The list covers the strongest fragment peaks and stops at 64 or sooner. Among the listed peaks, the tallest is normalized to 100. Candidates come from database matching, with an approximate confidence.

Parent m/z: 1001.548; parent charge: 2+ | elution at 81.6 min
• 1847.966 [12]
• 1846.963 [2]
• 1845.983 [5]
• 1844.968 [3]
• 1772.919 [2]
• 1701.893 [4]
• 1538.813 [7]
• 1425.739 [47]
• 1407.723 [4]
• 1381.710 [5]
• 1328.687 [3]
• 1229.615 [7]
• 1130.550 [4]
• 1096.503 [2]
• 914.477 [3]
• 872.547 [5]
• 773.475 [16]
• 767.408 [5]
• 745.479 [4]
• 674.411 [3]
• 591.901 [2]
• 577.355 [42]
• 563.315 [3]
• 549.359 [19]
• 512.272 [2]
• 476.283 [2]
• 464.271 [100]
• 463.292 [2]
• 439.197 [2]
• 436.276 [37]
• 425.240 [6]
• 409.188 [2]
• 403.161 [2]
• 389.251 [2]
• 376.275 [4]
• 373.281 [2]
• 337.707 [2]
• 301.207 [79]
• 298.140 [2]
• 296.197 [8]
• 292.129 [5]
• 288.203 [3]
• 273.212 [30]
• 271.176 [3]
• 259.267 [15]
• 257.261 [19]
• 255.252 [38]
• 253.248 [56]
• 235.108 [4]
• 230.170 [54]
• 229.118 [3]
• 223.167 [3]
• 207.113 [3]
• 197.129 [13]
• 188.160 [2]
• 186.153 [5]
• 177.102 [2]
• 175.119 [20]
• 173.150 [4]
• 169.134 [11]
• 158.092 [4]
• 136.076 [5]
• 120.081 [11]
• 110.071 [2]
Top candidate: [TMT6plex]-AYLPVVESFGFSSTLR 99%
Molecular formula: C91[13C]4H145N20[15N]O26 | Calculated monoisotopic mass: 2001.0774 Da | Intensity explained: 75% | From protein: Pre-tRNA nuclear export protein (KIW84_061329, A0A9D4W256)
Peak assignments:
• 1847.966 [12] [?]
• 1846.963 [2] [?]
• 1845.983 [5] [?]
• 1844.968 [3] [?]
• 1772.919 [2] [?]
• 1701.893 [4] [y15+]
• 1538.813 [7] [y14+]
• 1425.739 [47] [y13+]
• 1407.723 [4] [y13-H2O+]
• 1381.710 [5] [?]
• 1328.687 [3] [y12+]
• 1229.615 [7] [y11+]
• 1130.550 [4] [y10+]
• 1096.503 [2] [?]
• 914.477 [3] [y8+]
• 872.547 [5] [b6+]
• 773.475 [16] [b5+]
• 767.408 [5] [y7+]
• 745.479 [4] [a5+]
• 674.411 [3] [b4+]
• 591.901 [2] [?]
• 577.355 [42] [b3+]
• 563.315 [3] [y5+]
• 549.359 [19] [a3+]
• 512.272 [2] [int. PVVES]
• 476.283 [2] [y4+]
• 464.271 [100] [b2+]
• 463.292 [2] [?]
• 439.197 [2] [int. SFGF]
• 436.276 [37] [a2+]
• 425.240 [6] [int. PVVE]
• 409.188 [2] [?]
• 403.161 [2] [?]
• 389.251 [2] [y3+]
• 376.275 [4] [?]
• 373.281 [2] [?]
• 337.707 [2] [?]
• 301.207 [79] [b1+]
• 298.140 [2] [?]
• 296.197 [8] [int. PVV]
• 292.129 [5] [int. SFG]
• 288.203 [3] [y2+]
• 273.212 [30] [a1+]
• 271.176 [3] [y2-NH3+]
• 259.267 [15] [?]
• 257.261 [19] [?]
• 255.252 [38] [?]
• 253.248 [56] [?]
• 235.108 [4] [int. SF]
• 230.170 [54] [intact tag]
• 229.118 [3] [int. VE]
• 223.167 [3] [?]
• 207.113 [3] [int. SF-CO]
• 197.129 [13] [int. PV]
• 188.160 [2] [?]
• 186.153 [5] [?]
• 177.102 [2] [?]
• 175.119 [20] [y1+]
• 173.150 [4] [?]
• 169.134 [11] [int. PV-CO]
• 158.092 [4] [y1-NH3+]
• 136.076 [5] [immonium Y]
• 120.081 [11] [immonium F]
• 110.071 [2] [?]

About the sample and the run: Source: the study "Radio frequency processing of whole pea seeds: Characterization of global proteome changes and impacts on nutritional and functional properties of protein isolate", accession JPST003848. The sample is from Lathyrus oleraceus subsp. oleraceus. Recorded for this sample: material: seed protein isolate. Proteolysis was carried out with trypsin. Acquisition instrument: Q Exactive.